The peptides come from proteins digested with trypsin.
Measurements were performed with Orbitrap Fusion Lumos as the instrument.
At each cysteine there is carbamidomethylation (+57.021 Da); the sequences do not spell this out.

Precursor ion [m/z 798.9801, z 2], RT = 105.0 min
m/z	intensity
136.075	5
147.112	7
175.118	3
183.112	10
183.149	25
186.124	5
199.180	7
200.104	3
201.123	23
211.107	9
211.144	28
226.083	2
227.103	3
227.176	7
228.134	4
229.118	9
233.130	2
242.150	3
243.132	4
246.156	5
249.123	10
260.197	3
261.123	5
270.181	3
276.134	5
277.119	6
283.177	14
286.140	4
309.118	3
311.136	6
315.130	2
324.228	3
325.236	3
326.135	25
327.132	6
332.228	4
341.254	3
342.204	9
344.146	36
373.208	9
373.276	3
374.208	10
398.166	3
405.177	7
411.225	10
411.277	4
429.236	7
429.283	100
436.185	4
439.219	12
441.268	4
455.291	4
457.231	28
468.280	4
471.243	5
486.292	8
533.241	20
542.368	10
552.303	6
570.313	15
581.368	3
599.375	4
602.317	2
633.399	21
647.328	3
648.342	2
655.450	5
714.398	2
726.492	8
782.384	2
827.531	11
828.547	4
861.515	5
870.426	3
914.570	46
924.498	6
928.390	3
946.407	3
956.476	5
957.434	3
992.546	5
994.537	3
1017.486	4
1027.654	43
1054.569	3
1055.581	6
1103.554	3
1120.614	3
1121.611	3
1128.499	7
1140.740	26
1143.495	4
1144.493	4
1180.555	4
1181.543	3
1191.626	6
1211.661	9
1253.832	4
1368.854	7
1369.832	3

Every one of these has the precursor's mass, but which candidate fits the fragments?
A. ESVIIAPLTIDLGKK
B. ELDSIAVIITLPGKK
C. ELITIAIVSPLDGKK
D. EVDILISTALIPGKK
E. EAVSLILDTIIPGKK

D, that is, EVDILISTALIPGKK.

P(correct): 0.99
What each peak is: 147.112 (y1), 183.149 (internal-IP-28), 186.124 (internal-GK), 199.180 (internal-IL-28), 201.123 (a2), 211.107 (b2-18), 211.144 (internal-IP), 227.176 (internal-IL), 229.118 (b2), 283.177 (internal-PGK), 324.228 (internal-LIP), 326.135 (b3-18), 332.228 (y3), 342.204 (internal-DIL), 344.146 (b3), 373.208 (internal-ISTA), 429.236 (a4), 429.283 (y4), 439.219 (b4-18), 441.268 (internal-VDIL), 455.291 (internal-DILI), 457.231 (b4), 542.368 (y5), 552.303 (b5-18), 570.313 (b5), 655.450 (y6), 726.492 (y7), 827.531 (y8), 914.570 (y9), 924.498 (b9-18), 1027.654 (y10), 1055.581 (b10), 1140.740 (y11), 1253.832 (y12), 1368.854 (y13)